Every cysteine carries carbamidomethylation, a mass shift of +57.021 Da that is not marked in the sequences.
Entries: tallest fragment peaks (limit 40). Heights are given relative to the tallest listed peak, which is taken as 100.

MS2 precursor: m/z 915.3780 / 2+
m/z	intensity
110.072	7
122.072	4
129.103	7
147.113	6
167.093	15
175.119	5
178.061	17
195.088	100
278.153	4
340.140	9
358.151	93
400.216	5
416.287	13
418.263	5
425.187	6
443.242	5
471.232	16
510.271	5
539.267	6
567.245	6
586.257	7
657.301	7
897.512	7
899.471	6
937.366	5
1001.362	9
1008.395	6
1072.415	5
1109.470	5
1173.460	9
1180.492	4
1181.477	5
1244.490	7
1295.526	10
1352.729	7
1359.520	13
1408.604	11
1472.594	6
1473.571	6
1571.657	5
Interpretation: GHYLN[Deamidated]ATAGTCEEM[Oxidation]MK [very likely]; else GHYLN[Deamidated]ATAGTCEEMM[Oxidation]K [long shot]
Mods: deamidation on N5 and oxidation on M14
Theoretical neutral mass: 1828.7430 Da
Precursor error: -0.9 ppm
Explained intensity: 75%
Bonds covered: 10 of 15
Order not fixed by the main ion series: G1-H2, G9-E13
Peaks accounted for for the first candidate: 195.088 b2 | 358.151 b3 | 471.232 b4 | 167.093 a2 | 1359.520 y12 | 1408.604 y13-CH4SO | 1295.526 y12-CH4SO | 1173.460 y10 | 1001.362 y8 | 340.140 b3-H2O | 657.301 b6 | 1244.490 y11 | 586.257 b5 | 129.103 y1-H2O | 110.072 Imm-H | 1472.594 y13 | 147.113 y1 | 425.187 y3 | 1072.415 y9 | 443.242 a4 | 278.153 y2 | 1180.492 y11-CH4SO

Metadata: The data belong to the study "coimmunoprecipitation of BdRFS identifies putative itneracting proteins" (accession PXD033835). Sample organism: Brachypodium distachyon. Recorded for this sample: material: leaf; health: healthy; extract: co-immunoprecipitation eluate, in-gel trypsin digest. The peptides come from proteins digested with trypsin. Measured on Q Exactive HF. The software merged each recognised isotope cluster into one peak at charge 1.